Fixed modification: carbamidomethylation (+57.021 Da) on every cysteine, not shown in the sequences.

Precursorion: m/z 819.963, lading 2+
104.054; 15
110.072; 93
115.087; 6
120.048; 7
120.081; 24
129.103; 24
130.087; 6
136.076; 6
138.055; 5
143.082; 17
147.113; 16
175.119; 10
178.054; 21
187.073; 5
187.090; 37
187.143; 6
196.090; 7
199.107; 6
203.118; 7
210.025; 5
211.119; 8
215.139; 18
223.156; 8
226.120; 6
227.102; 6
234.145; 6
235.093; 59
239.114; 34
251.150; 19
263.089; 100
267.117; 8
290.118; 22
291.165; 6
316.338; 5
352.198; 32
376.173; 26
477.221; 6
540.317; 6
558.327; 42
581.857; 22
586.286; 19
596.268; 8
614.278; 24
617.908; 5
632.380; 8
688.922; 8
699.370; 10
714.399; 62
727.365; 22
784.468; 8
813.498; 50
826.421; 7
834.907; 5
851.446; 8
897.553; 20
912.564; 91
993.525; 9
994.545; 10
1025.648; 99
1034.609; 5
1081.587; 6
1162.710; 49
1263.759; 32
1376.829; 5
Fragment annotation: 147.113 = y1, 234.145 = y2, 291.165 = y3, 558.327 = y6, 813.498 = y8, 912.564 = y9, 1025.648 = y10, 1162.710 = y11, 581.857 = y11(2+), 1263.759 = y12, 632.380 = y12(2+), 1376.829 = y13, 688.922 = y13(2+), 263.089 = b2, 376.173 = b3, 477.221 = b4, 614.278 = b5, 727.365 = b6, 129.103 = y1-H2O, 130.087 = y1-NH3, 540.317 = y6-H2O, 596.268 = b5-H2O, 235.093 = a2, 586.286 = a5, 699.370 = a6, 187.143 = internal-LT-CO, 211.119 = internal-TH-CO, 215.139 = internal-LT, 223.156 = internal-HL-CO, 239.114 = internal-TH, 251.150 = internal-HL, 352.198 = internal-LTH, 104.054 = imm(M), 110.072 = imm(H)
Peptide: MMLTHLVVRPGLGSK, almost certain
Theoretical neutral mass: 1637.9109 Da; Matched intensity: 73%; Neutral mass: 1637.911 Da; Residues the ladder does not order: V8-R9, P10-L12

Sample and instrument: The sample comes from Homo sapiens. Digested with trypsin. Fragmentation used: HCD.